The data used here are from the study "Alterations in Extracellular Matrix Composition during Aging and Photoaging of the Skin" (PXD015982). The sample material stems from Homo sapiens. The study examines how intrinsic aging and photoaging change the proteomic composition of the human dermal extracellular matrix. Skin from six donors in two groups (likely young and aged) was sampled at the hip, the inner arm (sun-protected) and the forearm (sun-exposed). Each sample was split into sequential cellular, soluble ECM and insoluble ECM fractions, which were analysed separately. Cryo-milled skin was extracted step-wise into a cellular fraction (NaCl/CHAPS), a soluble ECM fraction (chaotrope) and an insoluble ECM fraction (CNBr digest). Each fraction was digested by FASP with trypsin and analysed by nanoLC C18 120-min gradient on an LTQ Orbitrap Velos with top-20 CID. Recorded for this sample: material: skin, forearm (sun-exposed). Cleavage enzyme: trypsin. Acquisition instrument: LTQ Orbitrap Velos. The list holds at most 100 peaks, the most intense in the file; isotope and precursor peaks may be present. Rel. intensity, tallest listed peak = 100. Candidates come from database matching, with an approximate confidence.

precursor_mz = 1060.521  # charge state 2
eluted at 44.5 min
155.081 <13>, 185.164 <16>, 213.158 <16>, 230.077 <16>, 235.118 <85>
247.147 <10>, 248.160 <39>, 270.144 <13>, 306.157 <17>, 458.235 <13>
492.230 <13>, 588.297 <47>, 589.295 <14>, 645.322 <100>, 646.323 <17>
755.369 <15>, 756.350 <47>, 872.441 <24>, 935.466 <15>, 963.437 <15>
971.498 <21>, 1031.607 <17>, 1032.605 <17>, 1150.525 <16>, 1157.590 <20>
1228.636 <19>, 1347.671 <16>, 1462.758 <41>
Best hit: LVDNTDPHAWVVQGPGGETK
Estimated probability: 0.99
Not ruled out: -
PTMs: none; Chemical formula: C93H142N26O31; Calculated mass: 2119.0334 Da; Intensity explained: 84%; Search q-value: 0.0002; Protein: Envoplakin (EVPL, Q92817); Organism: Homo sapiens; Residues whose order the peaks leave open: L1-V2, D3-D6, P15-E18, T19-K20
Ions assigned: y2+ = 248.160 | y6+ = 588.297 | y7+ = 645.322 | y9+ = 872.441 | y10+ = 971.498 | y11+ = 1157.590 | y12+ = 1228.636 | y14+ = 1462.758 | b2+ = 213.158 | b7+ = 755.369 | b9+ = 963.437 | b12+ = 1347.671 | y8-NH3+ = 756.350 | a2+ = 185.164 | int GP = 155.081 | int DN = 230.077 | int PH = 235.118 | int PHA = 306.157 | y6+ 13C = 589.295 | y7+ 13C = 646.323